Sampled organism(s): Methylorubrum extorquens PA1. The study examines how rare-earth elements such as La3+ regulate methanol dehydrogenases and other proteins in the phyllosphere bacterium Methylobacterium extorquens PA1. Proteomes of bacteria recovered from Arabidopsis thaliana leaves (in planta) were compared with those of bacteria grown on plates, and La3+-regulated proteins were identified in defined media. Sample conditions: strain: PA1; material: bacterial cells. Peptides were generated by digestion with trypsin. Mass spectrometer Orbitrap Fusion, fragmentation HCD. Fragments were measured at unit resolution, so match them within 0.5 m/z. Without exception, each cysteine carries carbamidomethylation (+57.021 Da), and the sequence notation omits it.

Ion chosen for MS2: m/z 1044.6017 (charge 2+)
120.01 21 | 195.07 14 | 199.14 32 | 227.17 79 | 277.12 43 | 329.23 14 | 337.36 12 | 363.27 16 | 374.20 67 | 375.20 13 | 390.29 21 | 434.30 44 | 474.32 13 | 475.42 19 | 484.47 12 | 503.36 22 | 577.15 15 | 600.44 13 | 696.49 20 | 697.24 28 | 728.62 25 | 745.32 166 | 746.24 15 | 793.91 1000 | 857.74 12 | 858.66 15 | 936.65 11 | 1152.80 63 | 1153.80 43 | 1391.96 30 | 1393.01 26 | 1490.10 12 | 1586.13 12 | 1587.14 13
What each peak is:
| m/z | ion |
|---|---|
| 484.47 | y4 |
| 728.62 | y6 +PF |
| 1152.80 | y10 |
| 1391.96 | y13 +PAA |
| 745.32 | y14^2 +P |
| 793.91 | y15^2 +P |
| 227.17 | b2 +IL |
| 374.20 | b3 +F |
| 503.36 | b4 +E |
| 600.44 | b5 +P |
| 936.65 | b9 |
| 199.14 | a2 |
| 120.01 | Imm-F |
| 375.20 | b3 M+1 |
| 1153.80 | y10 M+1 |
| 1393.01 | y13 M+1 |
Best hit: ILFEPPPAAPVVEPFPLVR - 99%
Modifications: none | Molecular formula: C103H158N22O24 | Calculated monoisotopic mass: 2087.1819 Da | Cleavages seen: 8 of 18 | Measured neutral mass: 2087.189 Da